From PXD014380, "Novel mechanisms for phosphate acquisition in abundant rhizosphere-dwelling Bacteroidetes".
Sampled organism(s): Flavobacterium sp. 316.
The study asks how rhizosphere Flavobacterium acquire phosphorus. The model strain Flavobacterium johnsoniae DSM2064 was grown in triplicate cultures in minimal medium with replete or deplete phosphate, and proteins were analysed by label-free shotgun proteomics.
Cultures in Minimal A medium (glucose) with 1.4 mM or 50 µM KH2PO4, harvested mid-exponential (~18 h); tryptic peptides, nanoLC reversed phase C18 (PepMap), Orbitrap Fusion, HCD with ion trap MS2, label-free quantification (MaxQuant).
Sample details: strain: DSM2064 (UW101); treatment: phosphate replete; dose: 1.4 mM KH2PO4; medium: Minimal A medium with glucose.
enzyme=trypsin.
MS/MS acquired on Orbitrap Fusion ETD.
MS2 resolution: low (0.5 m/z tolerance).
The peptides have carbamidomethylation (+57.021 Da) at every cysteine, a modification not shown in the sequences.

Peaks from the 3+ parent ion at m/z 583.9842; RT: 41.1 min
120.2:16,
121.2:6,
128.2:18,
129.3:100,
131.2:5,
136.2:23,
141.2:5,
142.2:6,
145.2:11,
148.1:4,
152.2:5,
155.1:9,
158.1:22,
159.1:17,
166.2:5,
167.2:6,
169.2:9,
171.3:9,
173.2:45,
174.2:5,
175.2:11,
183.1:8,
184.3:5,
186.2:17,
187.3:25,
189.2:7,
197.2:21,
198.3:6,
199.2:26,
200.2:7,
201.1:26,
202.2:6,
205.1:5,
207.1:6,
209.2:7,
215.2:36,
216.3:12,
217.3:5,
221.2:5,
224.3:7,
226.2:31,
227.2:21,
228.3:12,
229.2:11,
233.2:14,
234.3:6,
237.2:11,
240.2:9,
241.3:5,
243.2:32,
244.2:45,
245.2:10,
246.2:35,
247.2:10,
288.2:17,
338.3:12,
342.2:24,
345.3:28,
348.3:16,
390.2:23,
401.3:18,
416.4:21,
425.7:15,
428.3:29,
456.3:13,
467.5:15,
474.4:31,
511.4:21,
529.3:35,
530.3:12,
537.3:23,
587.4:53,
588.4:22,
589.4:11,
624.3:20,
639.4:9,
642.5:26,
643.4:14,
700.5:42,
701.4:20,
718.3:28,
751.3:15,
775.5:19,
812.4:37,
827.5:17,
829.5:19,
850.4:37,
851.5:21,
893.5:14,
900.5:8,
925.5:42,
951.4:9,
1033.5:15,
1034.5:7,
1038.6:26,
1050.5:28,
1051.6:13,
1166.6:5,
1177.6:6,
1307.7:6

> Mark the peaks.
246.2,y2
345.3,y3
474.4,y4
587.4,y5
700.5,y6
829.5,y7
900.5,y8
775.5,y13^2
201.1,b2
850.4,b7
425.7,b7^2
1050.5,b9
456.3,y4-H2O
183.1,b2-H2O
173.2,a2
288.2,a3
136.2,imm. Y
588.4,y5 13C
701.4,y6 13C
851.5,b7 13C
1051.6,b9 13C

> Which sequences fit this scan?
- VTDRYTNAEILEVVK - 0.99

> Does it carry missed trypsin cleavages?
The chain stayed uncut after R4, which makes 1.

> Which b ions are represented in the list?
b2, b7 and b9.

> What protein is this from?
Peptidase M20 (NU08_1999, A0A444VZV3, Flavobacterium anhuiense), residues 250 to 264.